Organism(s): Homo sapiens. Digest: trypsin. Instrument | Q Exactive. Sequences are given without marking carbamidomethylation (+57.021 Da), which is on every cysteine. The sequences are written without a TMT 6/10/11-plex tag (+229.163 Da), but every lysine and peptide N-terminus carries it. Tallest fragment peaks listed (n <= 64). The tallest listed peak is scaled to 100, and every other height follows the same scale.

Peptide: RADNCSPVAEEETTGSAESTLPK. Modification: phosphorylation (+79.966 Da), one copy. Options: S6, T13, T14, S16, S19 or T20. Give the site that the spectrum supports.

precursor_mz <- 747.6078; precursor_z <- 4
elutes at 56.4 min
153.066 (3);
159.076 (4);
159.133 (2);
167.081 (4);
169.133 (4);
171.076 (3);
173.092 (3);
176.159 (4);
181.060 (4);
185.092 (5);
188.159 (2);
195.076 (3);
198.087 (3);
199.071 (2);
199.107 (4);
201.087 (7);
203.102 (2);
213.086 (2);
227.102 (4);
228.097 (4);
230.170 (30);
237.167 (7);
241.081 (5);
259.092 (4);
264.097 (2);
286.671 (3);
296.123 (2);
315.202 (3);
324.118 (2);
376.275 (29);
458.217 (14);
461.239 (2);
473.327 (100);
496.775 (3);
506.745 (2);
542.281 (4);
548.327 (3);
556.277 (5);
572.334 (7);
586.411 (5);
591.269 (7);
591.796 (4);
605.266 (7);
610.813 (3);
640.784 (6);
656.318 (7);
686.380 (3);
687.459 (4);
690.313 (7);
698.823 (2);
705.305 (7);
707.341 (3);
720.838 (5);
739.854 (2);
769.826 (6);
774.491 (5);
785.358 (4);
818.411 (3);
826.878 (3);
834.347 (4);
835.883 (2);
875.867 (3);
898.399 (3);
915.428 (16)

RADNCS[Phospho]PVAEEETTGSAESTLPK, with S6 as the site. There is a fit between b(8)++ at 605.266, b(10)++ at 705.305 and b(11)++ at 769.826 and S6, and none between b(8)++ at 605.266, b(10)++ at 705.305 and b(11)++ at 769.826 and T13. Ion(s) b(8)++ at 605.266, b(10)++ at 705.305 and b(11)++ at 769.826: match for S6, no match for T14. Checked against b(8)++ at 605.266, b(10)++ at 705.305 and b(11)++ at 769.826: S6 fits, no fit for S16.

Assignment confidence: 99%
Marked peaks:
ion	m/z
y(1)	376.275
y(2)	473.327
y(2)++	237.167
y(3)	586.411
y(4)	687.459
y(5)	774.491
b(3)	572.334
b(3)++	286.671
b(4)	686.380
b(8)++	605.266
b(9)++	640.784
b(10)++	705.305
b(11)++	769.826
b(12)++	834.347
b(6)-H3PO4	915.428
b(6)-H3PO4++	458.217
b(7)-H3PO4++	506.745
b(8)-H3PO4++	556.277
b(9)-H3PO4++	591.796
b(10)-H3PO4++	656.318
b(11)-H3PO4++	720.838
b(12)-H3PO4++	785.358
b(13)-H3PO4++	835.883
b(13)-H2O++	875.867
internal-TG	159.076
internal-AE-CO	173.092
internal-TT-H2O	185.092
internal-AE	201.087
internal-TT	203.102
internal-EE-H2O	241.081
internal-EE	259.092
intact tag	230.170